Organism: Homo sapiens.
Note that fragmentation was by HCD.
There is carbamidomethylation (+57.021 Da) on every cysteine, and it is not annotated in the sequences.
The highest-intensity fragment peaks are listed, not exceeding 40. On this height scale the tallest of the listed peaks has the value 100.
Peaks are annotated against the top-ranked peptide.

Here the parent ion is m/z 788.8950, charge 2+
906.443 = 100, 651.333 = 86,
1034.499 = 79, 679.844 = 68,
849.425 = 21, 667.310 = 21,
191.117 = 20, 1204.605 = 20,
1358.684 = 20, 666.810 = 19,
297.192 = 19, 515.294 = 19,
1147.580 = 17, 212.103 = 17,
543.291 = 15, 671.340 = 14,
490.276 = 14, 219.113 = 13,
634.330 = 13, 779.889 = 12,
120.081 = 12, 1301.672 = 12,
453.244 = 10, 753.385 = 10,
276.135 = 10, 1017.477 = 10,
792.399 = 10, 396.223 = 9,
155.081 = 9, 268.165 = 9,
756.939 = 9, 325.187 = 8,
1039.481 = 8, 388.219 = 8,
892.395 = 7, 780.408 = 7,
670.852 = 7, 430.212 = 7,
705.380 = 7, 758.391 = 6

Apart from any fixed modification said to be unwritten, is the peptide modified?
Negative.

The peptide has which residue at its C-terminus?
That is phenylalanine (F).

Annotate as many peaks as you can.
490.276 → y4
634.330 → y6 +GS
792.399 → y8 +SA
849.425 → y9 +G
906.443 → y10 +G
1034.499 → y11 +Q
1147.580 → y12 +L
1204.605 → y13 +G
1301.672 → y14 +P
651.333 → y14 2+
1358.684 → y15 +G
679.844 → y15 2+
753.385 → y16 2+ +F
219.113 → b2 +AF
276.135 → b3 +G
430.212 → b5 +PG
543.291 → b6 +L
671.340 → b7 +Q
1017.477 → y11-NH3
191.117 → a2
515.294 → a6
779.889 → p-H2O 2+
155.081 → int GP
212.103 → int GPG
268.165 → int PGL
325.187 → int GPGL
396.223 → int PGLQ
453.244 → int PGLQG
120.081 → immonium F

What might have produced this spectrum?
AFGPGLQGGSAGSPARF
Confidence: secure

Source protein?
Filamin-A (FLNA, P21333), residues 1072 to 1088.

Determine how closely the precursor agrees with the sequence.
Calculated m/z 788.8970 implies an error of -2.5 ppm.